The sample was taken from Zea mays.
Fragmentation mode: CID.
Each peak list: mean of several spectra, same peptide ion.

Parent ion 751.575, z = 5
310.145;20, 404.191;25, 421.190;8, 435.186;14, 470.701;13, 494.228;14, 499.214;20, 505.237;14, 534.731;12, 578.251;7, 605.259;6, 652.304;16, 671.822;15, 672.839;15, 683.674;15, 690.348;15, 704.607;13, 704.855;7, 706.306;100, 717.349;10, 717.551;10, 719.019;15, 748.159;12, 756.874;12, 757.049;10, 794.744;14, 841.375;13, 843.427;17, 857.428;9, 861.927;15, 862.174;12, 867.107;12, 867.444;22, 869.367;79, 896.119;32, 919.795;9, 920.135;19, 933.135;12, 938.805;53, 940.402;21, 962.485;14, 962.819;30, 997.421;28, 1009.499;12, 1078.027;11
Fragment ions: 404.191 is y3; 505.237 is y4; 652.304 is y5; 671.822 is y11 2+; 756.874 is y13 2+; 1009.499 is y18 2+; 1078.027 is y19 2+; 719.019 is y19 3+; 843.427 is y22 3+; 867.107 is y23 3+; 896.119 is y24 3+; 919.795 is y25 3+; 938.805 is y26 3+; 962.485 is y27 3+; 310.145 is b3; 494.228 is b5; 706.306 is b7; 869.367 is b8; 435.186 is b8 2+; 940.402 is b9; 470.701 is b9 2+; 997.421 is b10; 499.214 is b10 2+; 534.731 is b11 2+; 578.251 is b12 2+; 841.375 is a8; 748.159 is precursor-NH3 5+; 867.444 is y23 3+ 13C; 920.135 is y25 3+ 13C; 962.819 is y27 3+ 13C
Best match: TAHPSPDYAGASAFLLHYAASLGLHTTTLHFTPC[Carbamidomethyl]K
Estimated confidence: highly likely, 90%
Modified residues: carbamidomethylation on C34
Chemical formula: C171H253N45O49S
Explained intensity: 80%
Bonds covered: 16 of 34
Order taken from the database: T1-H3, P4-S5, P6-D7, F14-L16, Y18-L22, G23-L24, H25-H30, P33-K35